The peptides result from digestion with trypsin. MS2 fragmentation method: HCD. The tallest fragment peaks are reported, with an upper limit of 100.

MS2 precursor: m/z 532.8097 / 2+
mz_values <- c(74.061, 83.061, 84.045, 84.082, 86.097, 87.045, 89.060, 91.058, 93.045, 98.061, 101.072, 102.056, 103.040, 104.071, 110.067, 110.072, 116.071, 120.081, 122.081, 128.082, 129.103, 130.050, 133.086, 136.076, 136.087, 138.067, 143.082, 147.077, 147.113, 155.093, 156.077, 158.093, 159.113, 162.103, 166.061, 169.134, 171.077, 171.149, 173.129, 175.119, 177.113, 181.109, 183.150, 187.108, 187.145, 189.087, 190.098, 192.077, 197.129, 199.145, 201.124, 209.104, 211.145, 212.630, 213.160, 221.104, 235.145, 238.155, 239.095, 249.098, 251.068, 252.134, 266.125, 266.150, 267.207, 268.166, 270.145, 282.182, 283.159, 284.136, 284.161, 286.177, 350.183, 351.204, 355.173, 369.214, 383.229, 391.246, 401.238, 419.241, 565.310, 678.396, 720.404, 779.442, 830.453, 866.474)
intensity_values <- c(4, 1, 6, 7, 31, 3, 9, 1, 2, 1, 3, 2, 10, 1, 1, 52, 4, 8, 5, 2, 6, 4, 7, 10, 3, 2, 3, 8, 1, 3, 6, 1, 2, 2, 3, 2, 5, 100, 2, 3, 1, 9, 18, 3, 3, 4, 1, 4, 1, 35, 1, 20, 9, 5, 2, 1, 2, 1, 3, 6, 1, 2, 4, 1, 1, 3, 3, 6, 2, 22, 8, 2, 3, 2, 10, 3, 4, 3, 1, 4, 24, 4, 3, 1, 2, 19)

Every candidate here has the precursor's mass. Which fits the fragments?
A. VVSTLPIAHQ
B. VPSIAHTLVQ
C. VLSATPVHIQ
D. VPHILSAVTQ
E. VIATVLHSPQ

Chosen: A (VVSTLPIAHQ). b and y ions matched in the spectrum: 10 for A, 3 for B, 2 for C, 2 for D and 2 for E.

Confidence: secure, 99%
Labelled peaks:
74.061,T immonium
84.045,Q-NH3 immonium
86.097,L/I immonium
101.072,Q immonium
110.072,H immonium
130.050,y1-NH3
147.077,y1
159.113,int VS-CO
171.077,int ST-H2O
171.149,a2
181.109,int AH-CO
183.150,int LP-CO
187.108,int VS
189.087,int ST
199.145,b2
209.104,int AH
211.145,int LP
266.125,y2-H2O
268.166,b3-H2O
282.182,int PIA
283.159,y5 2+
284.136,y2
286.177,b3
355.173,y3
369.214,b4-H2O
401.238,int VSTL
419.241,int PIAH
565.310,y5
678.396,y6
779.442,y7
866.474,y8